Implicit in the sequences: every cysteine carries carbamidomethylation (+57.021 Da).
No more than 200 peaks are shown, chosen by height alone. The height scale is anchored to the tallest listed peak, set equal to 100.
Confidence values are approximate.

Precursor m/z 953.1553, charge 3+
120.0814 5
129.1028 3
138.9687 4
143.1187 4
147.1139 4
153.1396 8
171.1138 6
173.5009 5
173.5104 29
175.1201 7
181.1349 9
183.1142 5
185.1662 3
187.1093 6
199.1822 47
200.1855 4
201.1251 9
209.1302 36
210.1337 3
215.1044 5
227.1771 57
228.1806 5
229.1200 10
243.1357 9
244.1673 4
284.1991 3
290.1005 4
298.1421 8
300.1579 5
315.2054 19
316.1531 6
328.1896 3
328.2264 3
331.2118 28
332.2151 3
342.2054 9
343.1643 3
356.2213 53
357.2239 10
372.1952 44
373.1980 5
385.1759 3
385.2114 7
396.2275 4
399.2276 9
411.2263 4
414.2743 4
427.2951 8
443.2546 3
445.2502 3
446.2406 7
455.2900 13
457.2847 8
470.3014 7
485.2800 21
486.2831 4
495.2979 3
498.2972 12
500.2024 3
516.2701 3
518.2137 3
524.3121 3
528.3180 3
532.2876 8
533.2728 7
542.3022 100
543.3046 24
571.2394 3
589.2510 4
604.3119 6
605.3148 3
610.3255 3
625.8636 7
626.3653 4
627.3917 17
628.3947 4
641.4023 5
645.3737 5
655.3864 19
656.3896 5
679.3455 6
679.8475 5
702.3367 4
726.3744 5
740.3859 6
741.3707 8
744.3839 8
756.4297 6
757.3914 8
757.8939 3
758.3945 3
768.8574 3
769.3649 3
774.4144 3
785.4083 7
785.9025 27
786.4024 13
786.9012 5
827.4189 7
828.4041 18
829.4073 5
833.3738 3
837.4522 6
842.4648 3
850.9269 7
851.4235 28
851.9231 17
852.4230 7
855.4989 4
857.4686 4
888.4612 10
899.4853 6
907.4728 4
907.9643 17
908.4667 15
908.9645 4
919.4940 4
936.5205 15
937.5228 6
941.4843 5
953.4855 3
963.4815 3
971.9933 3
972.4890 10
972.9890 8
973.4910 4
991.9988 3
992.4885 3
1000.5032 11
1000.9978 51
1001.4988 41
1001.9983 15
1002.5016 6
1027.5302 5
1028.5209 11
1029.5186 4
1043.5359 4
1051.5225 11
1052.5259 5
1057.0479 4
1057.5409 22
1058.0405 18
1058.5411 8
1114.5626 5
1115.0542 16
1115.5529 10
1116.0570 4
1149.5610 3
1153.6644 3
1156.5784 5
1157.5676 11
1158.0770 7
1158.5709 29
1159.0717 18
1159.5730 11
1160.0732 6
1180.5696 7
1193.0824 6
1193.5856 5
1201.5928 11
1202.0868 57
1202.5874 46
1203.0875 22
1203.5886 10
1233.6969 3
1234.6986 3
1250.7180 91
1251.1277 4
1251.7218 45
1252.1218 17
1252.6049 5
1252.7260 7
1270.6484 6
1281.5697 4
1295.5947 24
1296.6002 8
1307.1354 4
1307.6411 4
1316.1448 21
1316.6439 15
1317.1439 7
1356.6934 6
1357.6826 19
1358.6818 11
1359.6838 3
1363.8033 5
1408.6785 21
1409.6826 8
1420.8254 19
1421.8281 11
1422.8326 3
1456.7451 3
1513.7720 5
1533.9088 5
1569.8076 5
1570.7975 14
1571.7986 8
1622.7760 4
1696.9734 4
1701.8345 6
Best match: LLEVSSDLGELMGGVSIESISHASN[Deamidated]GVR
Confidence: almost certain, 99%
Other possibilities: -
Modified residues: deamidation on N25 | Chemical formula: C120H201N33O45S | Precursor error: +9.3 ppm | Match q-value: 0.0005
Ions assigned:
  175.1201 y1+
  331.2118 y3+
  446.2406 y4+
  533.2728 y5+
  604.3119 y6+
  741.3707 y7+
  828.4041 y8+
  941.4843 y9+
  1028.5209 y10+
  1157.5676 y11+
  1270.6484 y12+
  1357.6826 y13+
  679.3455 y13++
  1456.7451 y14+
  1513.7720 y15+
  757.3914 y15++
  1570.7975 y16+
  785.9025 y16++
  1701.8345 y17+
  851.4235 y17++
  907.9643 y18++
  972.4890 y19++
  1000.9978 y20++
  1057.5409 y21++
  1115.0542 y22++
  1158.5709 y23++
  1202.0868 y24++
  1316.1448 y26++
  227.1771 b2+
  356.2213 b3+
  455.2900 b4+
  744.3839 b7+
  857.4686 b8+
  1043.5359 b10+
  963.4815 y19-H2O++
  991.9988 y20-H2O++
  992.4885 y20-NH3++
  1149.5610 y23-H2O++
  1193.0824 y24-H2O++
  1307.1354 y26-H2O++
  524.3121 b5-H2O+
  726.3744 b7-H2O+
  1569.8076 b16-H2O+
  199.1822 a2+
  328.2264 a3+
  427.2951 a4+
  143.1187 internal LG-CO
  171.1138 internal LG
  183.1142 internal SI-H2O
  187.1093 internal VS
  201.1251 internal SI
  229.1200 internal EV
  243.1357 internal LE
  290.1005 internal SSD
  298.1421 internal EVS-H2O
  300.1579 internal LGE
  316.1531 internal EVS
  342.2054 internal LEV
  443.2546 internal IESI
  200.1855 a2+ isotope
  228.1806 b2+ isotope
  332.2151 y3+ isotope
  357.2239 b3+ isotope
  605.3148 y6+ isotope
  679.8475 y13++ isotope
  757.8939 y15++ isotope
  758.3945 y15++ 2nd isotope
  786.4024 y16++ isotope
  786.9012 y16++ 2nd isotope
  829.4073 y8+ isotope
  851.9231 y17++ isotope
  852.4230 y17++ 2nd isotope
  908.4667 y18++ isotope
  908.9645 y18++ 2nd isotope
  972.9890 y19++ isotope
  973.4910 y19++ 2nd isotope
  1001.4988 y20++ isotope
  1001.9983 y20++ 2nd isotope
  1002.5016 y20++ 3rd isotope
  1029.5186 y10+ isotope
  1058.0405 y21++ isotope
  1058.5411 y21++ 2nd isotope
  1115.5529 y22++ isotope
  1116.0570 y22++ 2nd isotope
  1159.0717 y23++ isotope
  1159.5730 y23++ 2nd isotope
  1160.0732 y23++ 3rd isotope
  1193.5856 y24-H2O++ isotope
  1202.5874 y24++ isotope
  1203.0875 y24++ 2nd isotope
  1203.5886 y24++ 3rd isotope
  1307.6411 y26-H2O++ isotope
  1316.6439 y26++ isotope
  1317.1439 y26++ 2nd isotope
  1358.6818 y13+ isotope
  1359.6838 y13+ 2nd isotope
  1571.7986 y16+ isotope

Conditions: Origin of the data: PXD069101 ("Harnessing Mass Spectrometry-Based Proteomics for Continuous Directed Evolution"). Material from Saccharomyces cerevisiae was analysed. Sample conditions: method: nano C18 LC, Orbitrap Fusion DDA, label-free. The proteins underwent trypsin digestion. Fragmentation was done with HCD.